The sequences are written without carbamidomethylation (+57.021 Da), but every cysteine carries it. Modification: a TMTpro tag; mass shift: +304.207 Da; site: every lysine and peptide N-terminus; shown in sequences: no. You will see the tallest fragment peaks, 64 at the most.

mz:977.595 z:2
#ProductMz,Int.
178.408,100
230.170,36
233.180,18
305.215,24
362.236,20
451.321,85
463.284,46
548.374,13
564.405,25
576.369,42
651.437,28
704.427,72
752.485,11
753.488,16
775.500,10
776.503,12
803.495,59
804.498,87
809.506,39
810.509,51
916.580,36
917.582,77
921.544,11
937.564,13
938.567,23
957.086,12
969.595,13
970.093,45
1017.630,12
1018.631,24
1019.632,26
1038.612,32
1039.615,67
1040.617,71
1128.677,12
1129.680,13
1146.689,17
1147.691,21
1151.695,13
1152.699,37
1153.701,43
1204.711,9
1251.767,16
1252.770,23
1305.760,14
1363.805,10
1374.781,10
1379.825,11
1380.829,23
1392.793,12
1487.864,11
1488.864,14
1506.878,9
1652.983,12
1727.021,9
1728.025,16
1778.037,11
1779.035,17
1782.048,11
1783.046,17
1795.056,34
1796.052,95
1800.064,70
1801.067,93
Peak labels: 305.215: intact tag | 362.236: b1 | 451.321: y1 | 463.284: b2 | 548.374: a3 | 564.405: y2 | 576.369: b3 | 651.437: y3 | 704.427: b4 | 752.485: y4 | 775.500: a5 | 803.495: b5 | 809.506: y5 | 916.580: b6 | 937.564: y6 | 1017.630: b7 | 1038.612: y7 | 1151.695: y8
Interpretation: GTIQVITQGTSLK [secure]
Mods: only the fixed ones | Elemental formula: C74[13C]14H154N18[15N]4O26 | Intensity explained: 30% | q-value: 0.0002 | From protein: D-3-phosphoglycerate dehydrogenase (PHGDH, O43175) | Species: Homo sapiens | Precursor neutral mass: 1953.175 Da

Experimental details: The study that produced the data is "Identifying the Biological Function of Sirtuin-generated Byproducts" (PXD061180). Biological source: Homo sapiens. Conditions of this sample: strain: HCT116; material: cell lysate; extract: soluble fraction after 48-58 °C heat gradient; multiplexed treatments: water control, O-acetyl-ADP-ribose, ADP-ribose, nicotinamide, NAD, AMP (1 mM each). The digest was prepared with trypsin. Fragmentation was carried out by HCD, with Orbitrap Fusion Lumos as the instrument.